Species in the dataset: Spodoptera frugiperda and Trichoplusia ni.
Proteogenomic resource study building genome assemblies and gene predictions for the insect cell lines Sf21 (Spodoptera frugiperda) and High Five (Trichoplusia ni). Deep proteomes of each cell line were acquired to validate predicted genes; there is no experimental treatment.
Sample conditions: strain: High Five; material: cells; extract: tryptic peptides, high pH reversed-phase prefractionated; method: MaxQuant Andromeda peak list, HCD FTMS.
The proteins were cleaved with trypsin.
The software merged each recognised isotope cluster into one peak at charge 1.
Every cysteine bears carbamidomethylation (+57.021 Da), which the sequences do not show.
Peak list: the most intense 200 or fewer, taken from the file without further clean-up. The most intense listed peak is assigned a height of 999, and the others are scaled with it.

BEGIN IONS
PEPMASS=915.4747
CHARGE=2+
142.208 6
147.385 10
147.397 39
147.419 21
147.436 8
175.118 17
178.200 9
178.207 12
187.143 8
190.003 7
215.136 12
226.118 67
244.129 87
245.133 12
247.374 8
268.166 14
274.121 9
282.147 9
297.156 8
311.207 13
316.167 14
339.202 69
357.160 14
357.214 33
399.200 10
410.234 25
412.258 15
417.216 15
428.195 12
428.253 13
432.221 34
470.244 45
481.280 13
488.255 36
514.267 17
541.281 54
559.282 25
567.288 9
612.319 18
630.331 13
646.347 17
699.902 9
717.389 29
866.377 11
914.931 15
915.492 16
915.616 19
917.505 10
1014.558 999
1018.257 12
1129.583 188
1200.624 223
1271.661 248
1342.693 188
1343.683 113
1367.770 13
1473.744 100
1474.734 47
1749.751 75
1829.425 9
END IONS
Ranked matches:
- AATLMAAADPSLATLQER | 0.99
Mods: none
Monoisotopic mass: 1828.9353 Da
Share of listed intensity explained: 79%
Backbone bonds with an ion: 12 of 17
Species: Trichoplusia ni
Measured neutral mass: 1828.935 Da
Fragment ions: 175.118 = y1, 226.118 = b3-18, 244.129 = b3, 245.133 = internal-LM, 274.121 = internal-MAA, 316.167 = internal-LMA, 339.202 = b4-18, 357.214 = b4, 417.216 = internal-ATLM, 432.221 = y3, 470.244 = b5-18, 488.255 = b5, 541.281 = b6-18, 612.319 = b7-18, 630.331 = b7, 646.347 = y5, 717.389 = y6, 917.505 = y8, 1014.558 = y9, 1129.583 = y10, 1200.624 = y11, 1271.661 = y12, 1342.693 = y13, 1473.744 = y14